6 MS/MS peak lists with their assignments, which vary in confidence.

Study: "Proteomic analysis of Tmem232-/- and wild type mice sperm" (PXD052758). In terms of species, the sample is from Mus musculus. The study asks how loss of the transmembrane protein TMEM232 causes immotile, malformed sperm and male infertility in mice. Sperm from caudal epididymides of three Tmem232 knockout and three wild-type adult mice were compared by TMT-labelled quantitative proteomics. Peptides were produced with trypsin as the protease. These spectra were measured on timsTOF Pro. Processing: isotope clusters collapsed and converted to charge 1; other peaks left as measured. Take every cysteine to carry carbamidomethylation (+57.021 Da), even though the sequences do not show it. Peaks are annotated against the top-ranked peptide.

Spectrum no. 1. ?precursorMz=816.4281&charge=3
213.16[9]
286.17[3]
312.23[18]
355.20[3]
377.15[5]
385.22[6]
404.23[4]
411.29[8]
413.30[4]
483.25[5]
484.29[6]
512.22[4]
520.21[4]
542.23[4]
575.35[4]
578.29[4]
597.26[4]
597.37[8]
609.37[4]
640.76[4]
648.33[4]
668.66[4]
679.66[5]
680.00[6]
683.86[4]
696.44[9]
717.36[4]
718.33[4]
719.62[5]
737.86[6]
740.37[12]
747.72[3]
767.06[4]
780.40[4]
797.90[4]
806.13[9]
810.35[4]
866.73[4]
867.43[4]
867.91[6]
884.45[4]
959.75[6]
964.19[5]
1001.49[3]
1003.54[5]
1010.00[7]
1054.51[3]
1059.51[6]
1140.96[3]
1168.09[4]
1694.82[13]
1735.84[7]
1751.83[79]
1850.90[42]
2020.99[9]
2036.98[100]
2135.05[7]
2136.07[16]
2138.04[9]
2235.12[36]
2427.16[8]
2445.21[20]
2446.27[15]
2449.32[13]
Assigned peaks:
1003.54,y10
740.37,y14(2+)
1694.82,y16 +TN
1751.83,y17 +G
1850.90,y18 +V
2036.98,y19 +W
2136.07,y20 +V
2235.12,y21 +V
213.16,b2 +IV
312.23,b3 +V
411.29,b4 +V
597.37,b5 +W
696.44,b6 +V
867.43,y17-H2O(2+)
867.91,y17-NH3(2+)
1010.00,y19-H2O(2+)
1059.51,y20-H2O(2+)
385.22,internal-VVW
484.29,internal-VVVW
Assignment: IVVVWVGTNN(+0.98)HSHTAEQVTGGIK (tentative, 50%) / IVVVWVGTN(+0.98)NHSHTAEQVTGGIK (doubtful, 25%)

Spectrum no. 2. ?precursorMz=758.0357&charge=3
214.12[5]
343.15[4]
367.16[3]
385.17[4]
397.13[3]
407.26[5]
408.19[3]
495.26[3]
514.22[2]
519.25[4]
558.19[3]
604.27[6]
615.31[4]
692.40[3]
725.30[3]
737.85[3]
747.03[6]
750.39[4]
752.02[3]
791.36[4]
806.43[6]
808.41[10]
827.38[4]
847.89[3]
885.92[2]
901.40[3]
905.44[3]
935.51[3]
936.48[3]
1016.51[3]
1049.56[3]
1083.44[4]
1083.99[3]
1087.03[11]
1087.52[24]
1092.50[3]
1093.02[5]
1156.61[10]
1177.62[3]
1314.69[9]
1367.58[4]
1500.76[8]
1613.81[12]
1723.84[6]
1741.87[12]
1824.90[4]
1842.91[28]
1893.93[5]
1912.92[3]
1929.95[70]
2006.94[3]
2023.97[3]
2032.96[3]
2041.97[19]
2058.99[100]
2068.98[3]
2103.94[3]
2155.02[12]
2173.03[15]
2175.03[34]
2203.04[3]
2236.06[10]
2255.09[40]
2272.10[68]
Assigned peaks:
407.26,y3 +FIK
692.40,y6 +IGN(+0.98)
806.43,y7 +N
750.39,y12(2+)
1613.81,y13 +N
1741.87,y14 +Q
1842.91,y15 +T
1929.95,y16 +S
2058.99,y17 +E
2173.03,y18 +N
1087.03,y18(2+)
214.12,b2 +VN
1723.84,y14-H2O
1824.90,y15-H2O
1912.92,y16-NH3
2041.97,y17-NH3
2155.02,y18-H2O
514.22,b5-NH3
604.27,b10-NH3(2+)
752.02,parent-H2O(3+)
2272.10,parent
Assignment: VNESTQNWHQLENIGN(+0.98)FIK (tentative, 60%) / VNESTQNWHQLEN(+0.98)IGNFIK (doubtful, 25%)
From protein: Calponin-1 (Cnn1, Q08091)
Species: Mus musculus

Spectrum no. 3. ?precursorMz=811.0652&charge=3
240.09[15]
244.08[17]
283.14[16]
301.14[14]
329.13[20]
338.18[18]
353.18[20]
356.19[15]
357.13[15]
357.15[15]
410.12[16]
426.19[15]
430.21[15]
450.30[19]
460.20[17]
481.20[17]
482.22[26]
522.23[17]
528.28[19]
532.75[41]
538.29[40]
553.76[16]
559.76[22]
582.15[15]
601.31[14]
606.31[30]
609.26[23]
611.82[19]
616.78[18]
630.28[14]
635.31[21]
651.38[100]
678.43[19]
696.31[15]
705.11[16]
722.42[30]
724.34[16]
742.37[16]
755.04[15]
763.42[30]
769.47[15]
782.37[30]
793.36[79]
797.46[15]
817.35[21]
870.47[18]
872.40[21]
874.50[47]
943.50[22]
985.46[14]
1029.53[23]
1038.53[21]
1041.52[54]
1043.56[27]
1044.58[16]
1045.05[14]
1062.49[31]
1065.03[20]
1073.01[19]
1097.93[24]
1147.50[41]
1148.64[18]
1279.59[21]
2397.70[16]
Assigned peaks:
338.18,y2 +YR
538.29,y4 +SL
651.38,y5 +I
722.42,y6 +A
1041.52,y9 +GDF
357.13,b3 +(+26.02)-DQS
1062.49,b10
724.34,b14(2+)
1029.53,y19-NH3(2+)
1073.01,y20-NH3(2+)
630.28,b12-H2O(2+)
522.23,internal-PASHE
Assignment: (+26.02)-DQSPASHEIATNLGDFAISLYR (doubtful, 35%)

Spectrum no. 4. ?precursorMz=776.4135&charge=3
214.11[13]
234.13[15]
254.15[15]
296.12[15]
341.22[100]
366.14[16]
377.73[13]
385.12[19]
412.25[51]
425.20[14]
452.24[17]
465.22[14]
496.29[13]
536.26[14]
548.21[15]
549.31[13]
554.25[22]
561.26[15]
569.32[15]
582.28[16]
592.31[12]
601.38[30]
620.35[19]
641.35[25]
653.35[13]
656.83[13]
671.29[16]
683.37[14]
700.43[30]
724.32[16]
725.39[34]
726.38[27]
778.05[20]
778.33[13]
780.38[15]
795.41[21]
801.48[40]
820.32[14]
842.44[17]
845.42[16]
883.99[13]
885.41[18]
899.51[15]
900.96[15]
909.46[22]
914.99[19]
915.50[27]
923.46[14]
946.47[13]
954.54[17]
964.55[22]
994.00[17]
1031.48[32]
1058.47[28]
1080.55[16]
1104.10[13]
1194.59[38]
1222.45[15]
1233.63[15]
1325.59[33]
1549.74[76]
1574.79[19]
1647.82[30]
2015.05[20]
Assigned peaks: no ion series assigned
Assignment: no peptide assigned

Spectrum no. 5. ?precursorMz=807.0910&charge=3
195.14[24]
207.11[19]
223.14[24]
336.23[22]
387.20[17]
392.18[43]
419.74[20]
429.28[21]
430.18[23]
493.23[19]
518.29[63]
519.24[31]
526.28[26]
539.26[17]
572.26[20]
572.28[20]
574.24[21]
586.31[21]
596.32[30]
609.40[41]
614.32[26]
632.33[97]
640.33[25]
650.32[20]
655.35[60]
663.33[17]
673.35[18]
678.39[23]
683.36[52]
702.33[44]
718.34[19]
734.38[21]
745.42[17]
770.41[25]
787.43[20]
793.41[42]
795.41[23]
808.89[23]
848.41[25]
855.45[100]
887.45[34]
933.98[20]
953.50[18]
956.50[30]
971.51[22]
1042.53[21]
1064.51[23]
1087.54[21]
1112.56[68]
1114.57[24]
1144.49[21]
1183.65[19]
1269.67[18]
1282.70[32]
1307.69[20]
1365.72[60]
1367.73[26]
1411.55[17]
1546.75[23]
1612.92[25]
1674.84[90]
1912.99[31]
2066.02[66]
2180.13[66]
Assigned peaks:
518.29,y4
655.35,y5 +H
1112.56,y10
1365.72,y13 +PGV
683.36,y13(2+)
1674.84,y16 +AHT
2066.02,y19 +YDI
632.33,b5
745.42,b6 +I
953.50,b8 +AH
1307.69,b12
387.20,y3-H2O
793.41,y15-H2O(2+)
223.14,b2-H2O
336.23,b3-H2O
614.32,b5-H2O
392.18,internal-LYD
493.23,internal-TLYD
Assignment: (+26.02)-LTLYDIAHTPGVAADLSHIETR (tentative, 40%)

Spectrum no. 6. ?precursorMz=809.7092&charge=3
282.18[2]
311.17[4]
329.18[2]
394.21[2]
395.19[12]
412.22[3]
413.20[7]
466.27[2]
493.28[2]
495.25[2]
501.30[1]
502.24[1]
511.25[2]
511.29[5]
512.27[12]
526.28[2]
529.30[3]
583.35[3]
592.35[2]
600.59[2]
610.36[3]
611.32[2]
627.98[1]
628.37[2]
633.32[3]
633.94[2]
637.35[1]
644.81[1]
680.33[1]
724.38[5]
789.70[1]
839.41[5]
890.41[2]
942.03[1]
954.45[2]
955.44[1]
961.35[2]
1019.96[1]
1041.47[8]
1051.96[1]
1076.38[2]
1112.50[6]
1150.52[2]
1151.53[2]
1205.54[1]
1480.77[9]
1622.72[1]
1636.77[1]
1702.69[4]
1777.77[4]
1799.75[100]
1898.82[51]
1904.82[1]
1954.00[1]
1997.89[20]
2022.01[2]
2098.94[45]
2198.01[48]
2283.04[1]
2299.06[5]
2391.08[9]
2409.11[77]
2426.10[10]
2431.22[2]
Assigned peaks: no ion series assigned
Assignment: unknown